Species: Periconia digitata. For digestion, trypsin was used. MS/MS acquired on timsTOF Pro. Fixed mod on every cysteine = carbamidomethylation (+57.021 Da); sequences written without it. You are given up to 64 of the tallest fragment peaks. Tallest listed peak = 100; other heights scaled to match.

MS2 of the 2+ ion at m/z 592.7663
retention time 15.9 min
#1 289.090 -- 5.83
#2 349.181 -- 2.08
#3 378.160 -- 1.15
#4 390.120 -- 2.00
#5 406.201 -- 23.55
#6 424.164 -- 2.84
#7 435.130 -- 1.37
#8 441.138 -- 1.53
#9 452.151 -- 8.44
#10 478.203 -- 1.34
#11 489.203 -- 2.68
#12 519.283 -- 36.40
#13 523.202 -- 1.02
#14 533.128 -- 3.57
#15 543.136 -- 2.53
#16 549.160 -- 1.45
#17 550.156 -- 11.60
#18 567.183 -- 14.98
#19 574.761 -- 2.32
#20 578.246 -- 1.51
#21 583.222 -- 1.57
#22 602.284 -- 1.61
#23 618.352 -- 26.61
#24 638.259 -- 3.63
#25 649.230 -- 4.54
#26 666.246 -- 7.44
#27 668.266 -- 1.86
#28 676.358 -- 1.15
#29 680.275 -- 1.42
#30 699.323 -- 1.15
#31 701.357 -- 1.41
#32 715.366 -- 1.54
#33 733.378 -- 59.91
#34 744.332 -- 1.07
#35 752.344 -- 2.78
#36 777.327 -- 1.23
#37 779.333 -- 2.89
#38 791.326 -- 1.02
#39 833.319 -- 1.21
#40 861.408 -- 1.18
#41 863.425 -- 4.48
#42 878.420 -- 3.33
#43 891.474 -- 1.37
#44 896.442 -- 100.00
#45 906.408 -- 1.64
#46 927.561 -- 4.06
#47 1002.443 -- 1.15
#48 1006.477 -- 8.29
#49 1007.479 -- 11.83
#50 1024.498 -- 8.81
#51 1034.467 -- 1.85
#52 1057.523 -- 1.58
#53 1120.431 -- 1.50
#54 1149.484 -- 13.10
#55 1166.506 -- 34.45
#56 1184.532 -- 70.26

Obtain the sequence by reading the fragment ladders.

Taking the precursor at m/z 592.7663 with its charge of 2+, we get a neutral mass of 1183.518 Da.

Take water plus a proton (19.018) as the start and read the y series from the C-terminus:
y(n) 349.181: +330.163 = a stretch of undetermined residues
y(n) 406.201: +57.020 = G
y(n) 519.283: +113.082 = L/I
y(n) 618.352: +99.069 = V
y(n) 733.378: +115.026 = D
y(n) 896.442: +163.064 = Y
y(n) 1024.498: +128.056 = Q
Mass difference, last y ion to MH+: 160.03 = C(+57.02)

The b ladder begins at 1.007 (a proton) and is read from the N-terminus:
b(n) 567.183: +566.176 = a stretch of undetermined residues
b(n) 666.246: +99.063 = V
b(n) 779.333: +113.087 = L/I

So far the sequence reads CQYDVLG<gap 330.163>, with masses in place of the unread parts. Read L as L or I.

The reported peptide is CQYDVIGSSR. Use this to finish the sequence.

SSR weighs 330.165, for the gap of 330.163.
Total: 1183.529 Da calculated, 1183.518 Da from the precursor.

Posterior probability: 0.99
Labelled peaks: y3 = 349.181 | YDV internal = 378.160 | y4 = 406.201 | a3 = 424.164 | b3-17 = 435.130 | y5 = 519.283 | b4-17 = 550.156 | b4 = 567.183 | y6 = 618.352 | a5 = 638.259 | b5-17 = 649.230 | b5 = 666.246 | y7-18 = 715.366 | y7 = 733.378 | b6 = 779.333 | y8 = 896.442 | y9-17 = 1007.479 | y9 = 1024.498 | precursor = 1184.532